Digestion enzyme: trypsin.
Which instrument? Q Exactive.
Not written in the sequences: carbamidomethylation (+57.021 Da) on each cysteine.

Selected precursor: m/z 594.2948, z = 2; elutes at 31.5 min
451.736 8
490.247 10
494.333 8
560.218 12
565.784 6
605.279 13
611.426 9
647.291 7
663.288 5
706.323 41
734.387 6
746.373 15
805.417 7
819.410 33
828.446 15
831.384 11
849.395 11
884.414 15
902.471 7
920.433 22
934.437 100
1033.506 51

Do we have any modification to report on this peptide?
Negative.

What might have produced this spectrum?
GPVDLTDDLDK
Probability correct: 99%

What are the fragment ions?
490.247 (y4) | 565.784 (y10(2+)) | 605.279 (y5) | 706.323 (y6) | 819.410 (y7) | 934.437 (y8) | 1033.506 (y9)

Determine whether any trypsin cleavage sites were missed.
No missed sites.

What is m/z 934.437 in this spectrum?
m/z 934.437: y8, the last 8 residues (DLTDDLDK), charge 1+.

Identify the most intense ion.
The peak at m/z 934.437 is y8: the last 8 residues (DLTDDLDK), charge 1+.